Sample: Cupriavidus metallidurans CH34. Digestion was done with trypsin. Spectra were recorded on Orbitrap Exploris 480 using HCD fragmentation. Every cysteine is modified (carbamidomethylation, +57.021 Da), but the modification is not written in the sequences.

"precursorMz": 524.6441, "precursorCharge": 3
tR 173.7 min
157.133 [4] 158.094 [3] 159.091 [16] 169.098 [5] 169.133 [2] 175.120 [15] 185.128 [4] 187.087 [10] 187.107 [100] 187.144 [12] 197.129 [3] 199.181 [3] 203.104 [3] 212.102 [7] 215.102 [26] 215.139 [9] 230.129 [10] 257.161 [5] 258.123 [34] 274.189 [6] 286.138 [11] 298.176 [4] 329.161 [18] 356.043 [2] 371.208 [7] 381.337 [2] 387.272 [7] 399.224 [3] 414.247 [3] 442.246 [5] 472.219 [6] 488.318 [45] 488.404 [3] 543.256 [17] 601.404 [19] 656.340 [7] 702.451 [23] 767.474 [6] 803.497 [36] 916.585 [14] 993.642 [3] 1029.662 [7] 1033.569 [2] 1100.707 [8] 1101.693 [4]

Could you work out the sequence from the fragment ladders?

Neutral precursor mass: 1570.910 Da, from m/z 524.6441 at charge 3+.

Take water plus a proton (19.018) as the start and read the y series from the C-terminus:
y1 175.120: +156.102 = R
y2 274.189: +99.069 = V
y3 387.272: +113.083 = L/I
y4 488.318: +101.046 = T
y5 601.404: +113.086 = L/I
y6 702.451: +101.047 = T
y7 803.497: +101.046 = T
y8 916.585: +113.088 = L/I
y9 1029.662: +113.077 = L/I
y10 1100.707: +71.045 = A
The last y ion falls 471.21 short of MH+, which corresponds to an unassigned stretch

b series, read from the N-terminus, beginning at a proton (1.007):
b2 215.102: +214.095 = a gap consistent with D + V
b3 286.138: +71.036 = A
b4 472.219: +186.081 = W
b5 543.256: +71.037 = A
b6 656.340: +113.084 = L/I

Together the steps give (214.095 Da)AWALLTTLTLVR, with each open stretch written as its mass. I and L are not distinguished.

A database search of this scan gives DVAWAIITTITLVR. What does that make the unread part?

Gap 214.095 -> DV (214.095)
Total: 1570.908 Da calculated, 1570.910 Da from the precursor.

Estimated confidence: very high, 99%
Fragment matches:
int(AI-28)	157.133
y(1)-17	158.094
imm(W)	159.091
y(1)	175.120
int(AI)	185.128
a(2)	187.107
int(IT-28)	187.144
int(IT-18)	197.129
int(TT)	203.104
b(2)	215.102
int(IT)	215.139
int(AW-28)	230.129
y(2)-17	257.161
int(AW)	258.123
y(2)	274.189
b(3)	286.138
int(AWA)	329.161
int(WAI)	371.208
y(3)	387.272
int(AWAI)	442.246
b(4)	472.219
y(4)	488.318
b(5)	543.256
y(5)	601.404
b(6)	656.340
y(6)	702.451
y(7)	803.497
y(8)	916.585
y(9)	1029.662
y(10)	1100.707